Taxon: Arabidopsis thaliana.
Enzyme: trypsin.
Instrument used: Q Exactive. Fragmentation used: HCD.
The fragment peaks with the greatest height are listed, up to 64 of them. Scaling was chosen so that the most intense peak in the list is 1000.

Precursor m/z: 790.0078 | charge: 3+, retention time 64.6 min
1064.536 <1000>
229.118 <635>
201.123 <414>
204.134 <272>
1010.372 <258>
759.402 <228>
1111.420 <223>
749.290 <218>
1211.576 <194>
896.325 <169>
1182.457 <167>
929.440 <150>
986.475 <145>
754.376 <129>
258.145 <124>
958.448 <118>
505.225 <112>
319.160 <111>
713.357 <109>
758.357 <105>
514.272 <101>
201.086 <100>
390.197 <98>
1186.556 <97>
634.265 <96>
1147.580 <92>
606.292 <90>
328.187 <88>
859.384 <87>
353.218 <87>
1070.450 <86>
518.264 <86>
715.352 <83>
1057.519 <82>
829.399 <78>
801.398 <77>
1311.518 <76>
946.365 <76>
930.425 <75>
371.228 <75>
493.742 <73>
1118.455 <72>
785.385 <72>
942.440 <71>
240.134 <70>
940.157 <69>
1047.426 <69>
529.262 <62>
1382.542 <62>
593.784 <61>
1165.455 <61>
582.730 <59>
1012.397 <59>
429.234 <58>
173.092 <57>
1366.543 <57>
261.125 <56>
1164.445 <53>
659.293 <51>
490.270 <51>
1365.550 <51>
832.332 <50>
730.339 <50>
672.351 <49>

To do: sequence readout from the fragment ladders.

Precursor (3+) at m/z 790.0078: neutral mass 2367.002 Da.

y ladder, read from the C-terminal end, beginning with water plus a proton (19.018):
y2 204.134: +185.116 = possibly G + K (order not shown)
y3 319.160: +115.026 = D
y4 390.197: +71.037 = A
y5 505.225: +115.028 = D
y6 634.265: +129.040 = E
y7 749.290: +115.025 = D
y8 896.325: +147.035 = M(+15.99)
y9 1010.372: +114.047 = N
y10 1111.420: +101.048 = T
y11 1182.457: +71.037 = A
y13 1382.542: +200.085 = possibly A + E (order not shown)
Mass difference, last y ion to MH+: 985.47 = a gap (residues unknown)

Start at 1.007 (a proton) and follow the b series from the N-terminus:
b2 229.118: +228.111 = possibly D + L/I, or E + V, or M + P (order not shown)
b3 328.187: +99.069 = V
b4 429.234: +101.047 = T
b6 672.351: +243.117 = possibly D + K, or G + W, or R + S (order not shown)
b7 801.398: +129.047 = E
b9 986.475: +185.077 = possibly A + N, or G + Q (order not shown)
b10 1057.519: +71.044 = A
b11 1186.556: +129.037 = E

From these steps alone: (228.111 Da)VT(243.117 Da)E(185.077 Da)AEATNM[Oxidation]DEDAD(185.116 Da).

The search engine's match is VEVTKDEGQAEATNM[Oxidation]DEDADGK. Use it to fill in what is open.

228.111: VE, 228.111 by calculation
243.117: KD, 243.122 by calculation
185.077: GQ, 185.080 by calculation
185.116: GK, 185.116 by calculation
The whole peptide comes to 2367.002 Da, against 2367.002 measured.

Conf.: 99%
Peak identities: 204.134 is y2; 319.160 is y3; 390.197 is y4; 505.225 is y5; 634.265 is y6; 749.290 is y7; 896.325 is y8; 1010.372 is y9; 1111.420 is y10; 1182.457 is y11; 1382.542 is y13; 1070.450 is y20²⁺; 229.118 is b2; 328.187 is b3; 429.234 is b4; 672.351 is b6; 801.398 is b7; 986.475 is b9; 493.742 is b9²⁺; 1057.519 is b10; 529.262 is b10²⁺; 1186.556 is b11; 593.784 is b11²⁺; 832.332 is y8-CH4SO; 1047.426 is y10-CH4SO; 1118.455 is y11-CH4SO; 1164.445 is y11-H2O; 582.730 is y11-H2O²⁺; 1012.397 is y19-NH3²⁺; 201.123 is a2; 173.092 is int AT; 201.086 is int AE; 1165.455 is y11-H2O M+1